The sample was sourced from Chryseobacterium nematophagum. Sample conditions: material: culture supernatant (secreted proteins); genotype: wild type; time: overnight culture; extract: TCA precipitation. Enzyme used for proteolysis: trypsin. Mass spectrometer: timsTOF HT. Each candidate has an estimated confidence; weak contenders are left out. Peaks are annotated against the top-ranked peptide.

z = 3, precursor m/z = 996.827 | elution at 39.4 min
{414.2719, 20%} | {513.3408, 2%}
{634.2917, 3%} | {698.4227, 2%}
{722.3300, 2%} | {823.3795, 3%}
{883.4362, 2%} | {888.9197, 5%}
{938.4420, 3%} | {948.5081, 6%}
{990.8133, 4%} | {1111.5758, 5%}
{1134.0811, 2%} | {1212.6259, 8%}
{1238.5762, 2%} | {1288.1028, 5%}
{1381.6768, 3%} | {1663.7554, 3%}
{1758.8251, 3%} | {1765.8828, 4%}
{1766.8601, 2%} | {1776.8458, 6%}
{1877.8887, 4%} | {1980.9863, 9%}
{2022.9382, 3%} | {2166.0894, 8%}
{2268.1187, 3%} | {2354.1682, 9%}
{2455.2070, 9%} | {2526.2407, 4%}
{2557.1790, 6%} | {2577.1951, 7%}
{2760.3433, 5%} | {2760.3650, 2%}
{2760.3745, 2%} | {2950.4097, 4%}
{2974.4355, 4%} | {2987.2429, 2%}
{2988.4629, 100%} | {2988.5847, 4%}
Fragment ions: 2988.4629 p; 414.2719 y4; 2354.1682 y22; 2455.2070 y23; 1980.9863 y18; 2166.0894 y20; 1212.6259 y11; 2557.1790 b24-H2O; 1776.8458 b17; 948.5081 y9; 2760.3433 y26; 1111.5758 y10; 888.9197 b17^2; 1288.1028 b24^2; 2526.2407 y24; 1877.8887 b18; 1765.8828 y16; 990.8133 p-H2O^3; 1663.7554 b16; 2022.9382 b19-H2O; 823.3795 b8; 1758.8251 b17-H2O; 722.3300 b7; 1134.0811 y21^2; 1238.5762 b23^2; 513.3408 y5; 698.4227 y7; 883.4362 y16^2
Proposed peptide: VESFATSTGQSKPDNNITYSYNAVPLGK
Confidence: 99%
Modifications: none
Molecular formula: C131H202N34O46
Bonds covered: 15 of 27
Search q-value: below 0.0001
Species: Chryseobacterium nematophagum
Stretches of unproven order: V1-E2, S3-F4, G9-Q10, S11-K12, P13-N16, S20-Y21, N22-A23, P25-K28